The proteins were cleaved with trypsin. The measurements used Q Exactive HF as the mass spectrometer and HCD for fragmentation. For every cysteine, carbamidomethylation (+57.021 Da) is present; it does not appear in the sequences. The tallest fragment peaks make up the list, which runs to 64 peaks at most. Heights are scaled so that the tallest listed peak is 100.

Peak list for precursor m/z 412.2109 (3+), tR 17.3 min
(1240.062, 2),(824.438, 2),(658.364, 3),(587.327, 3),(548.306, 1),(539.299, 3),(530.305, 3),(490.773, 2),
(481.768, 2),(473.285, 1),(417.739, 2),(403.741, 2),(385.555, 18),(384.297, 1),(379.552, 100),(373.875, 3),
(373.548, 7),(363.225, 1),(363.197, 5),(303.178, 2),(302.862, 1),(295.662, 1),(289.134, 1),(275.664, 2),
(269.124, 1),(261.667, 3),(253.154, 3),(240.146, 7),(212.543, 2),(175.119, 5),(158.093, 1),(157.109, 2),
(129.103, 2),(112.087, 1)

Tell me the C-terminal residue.
Residue: arginine (R).

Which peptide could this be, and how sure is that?
RRPS(ph)AGGGLQR
Chance of being right: 0.99

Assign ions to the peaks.
immonium R-NH3 = 112.087; b2++ = 157.109; y1-NH3 = 158.093; y1 = 175.119; b4-H3PO4++ = 240.146; b5-H3PO4++ = 275.664; b4++ = 289.134; y2 = 303.178; prec-H3PO4+++ = 379.552; b9-H3PO4++ = 417.739; y4 = 473.285; b10-H3PO4++ = 481.768; y10-H3PO4++ = 490.773; y5 = 530.305; y6 = 587.327; y7 = 658.364; y9-H3PO4 = 824.438

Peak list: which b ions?
b2 and b4.